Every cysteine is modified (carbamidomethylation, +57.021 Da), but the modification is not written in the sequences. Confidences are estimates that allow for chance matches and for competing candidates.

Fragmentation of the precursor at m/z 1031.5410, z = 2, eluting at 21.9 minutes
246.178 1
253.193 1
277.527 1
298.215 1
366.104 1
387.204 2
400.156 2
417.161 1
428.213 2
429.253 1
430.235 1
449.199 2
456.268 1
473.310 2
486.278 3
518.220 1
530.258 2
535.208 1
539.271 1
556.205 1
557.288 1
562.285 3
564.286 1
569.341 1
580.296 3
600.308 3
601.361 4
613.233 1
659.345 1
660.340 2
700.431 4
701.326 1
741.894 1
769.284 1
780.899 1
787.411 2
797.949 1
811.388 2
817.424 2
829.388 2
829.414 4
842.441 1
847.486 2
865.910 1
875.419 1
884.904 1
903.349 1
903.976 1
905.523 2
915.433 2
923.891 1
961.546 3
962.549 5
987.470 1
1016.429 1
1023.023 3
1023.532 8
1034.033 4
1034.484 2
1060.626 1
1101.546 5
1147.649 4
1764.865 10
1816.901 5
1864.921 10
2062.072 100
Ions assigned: 246.178 = y2+ +VK, 473.310 = y4+ +NL, 601.361 = y5+ +Q, 700.431 = y6+ +V, 961.546 = y9+ +GGF, 1060.626 = y10+ +V, 1147.649 = y11+ +S, 817.424 = y17++, 1764.865 = y18+ +M, 298.215 = b3+ +VVV, 429.253 = b4+ +M, 486.278 = b5+ +G, 600.308 = b6+ +N, 915.433 = b10+, 1101.546 = b12+ +SV, 1816.901 = b19+, 811.388 = b9-NH3+, 1023.023 = p-NH3++, 2062.072 = p+, 387.204 = internal-VVMG, 1023.532 = p-NH3++ iso1
Ranking:
1. VVVMGNGGNSSVGGFVQNLVK (0.99)
Modified residues: none; Chemical formula: C89H148N26O28S; Calculated mass: 2061.0677 Da; Bonds covered: 11 of 20; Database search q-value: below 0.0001

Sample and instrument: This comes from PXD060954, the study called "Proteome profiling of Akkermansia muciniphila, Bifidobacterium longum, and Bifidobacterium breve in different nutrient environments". In terms of species, the sample is from Akkermansia muciniphila ATCC BAA-835. Digested with trypsin. Mass spectrometer: timsTOF Pro.